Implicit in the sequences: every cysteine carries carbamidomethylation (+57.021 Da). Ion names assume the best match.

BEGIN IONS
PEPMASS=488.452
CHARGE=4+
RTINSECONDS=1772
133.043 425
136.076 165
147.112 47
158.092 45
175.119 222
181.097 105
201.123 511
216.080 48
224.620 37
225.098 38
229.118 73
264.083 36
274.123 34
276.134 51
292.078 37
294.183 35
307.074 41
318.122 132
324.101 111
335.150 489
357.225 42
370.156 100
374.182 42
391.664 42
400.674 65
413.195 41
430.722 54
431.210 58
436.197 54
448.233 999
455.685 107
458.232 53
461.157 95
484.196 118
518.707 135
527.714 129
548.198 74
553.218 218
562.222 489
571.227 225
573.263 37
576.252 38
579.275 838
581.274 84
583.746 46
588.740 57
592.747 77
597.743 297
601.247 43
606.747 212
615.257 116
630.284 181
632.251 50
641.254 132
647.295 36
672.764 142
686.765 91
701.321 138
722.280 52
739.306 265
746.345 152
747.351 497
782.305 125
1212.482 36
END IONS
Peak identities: imm(C(cam)) = 133.043, imm(Y) = 136.076, y1-NH3 = 158.092, y1 = 175.119, y3++ = 224.620, internal-HS = 225.098, internal-CM-CO = 264.083, internal-LC = 274.123, internal-CM = 292.078, y2-NH3 = 318.122, b2 = 324.101, y2 = 335.150, y5++ = 370.156, y3-NH3 = 431.210, y3 = 448.233, b7++ = 455.685, b3 = 461.157, b8++ = 484.196, b9-H2O++ = 518.707, b9++ = 527.714, b10-H2O++ = 562.222, b10++ = 571.227, y4 = 579.275, b11-H2O++ = 597.743, b11++ = 606.747, b12++ = 686.765, y5-NH3 = 722.280, y5 = 739.306, b6 = 782.305, b11 = 1212.482
Suggested sequence: YCHSPHQGSSACMLCR
Assignment confidence: almost certain
PTMs: only the fixed ones
Elemental formula: C77H119N27O25S4
Calculated mass: 1949.7753 Da
Matched intensity: 64%
Protein match: Dickkopf-related protein 2 (Dkk2, Q9QYZ8)
Residues: 89-104
Precursor neutral mass: 1949.779 Da
Order not shown by the fragments: Y1-C2, S4-H6

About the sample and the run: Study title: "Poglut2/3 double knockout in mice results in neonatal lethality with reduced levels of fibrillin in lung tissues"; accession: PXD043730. Organism of origin: Mus musculus. The peptides result from digestion with trypsin. The instrument was Q Exactive, and the fragmentation method was HCD.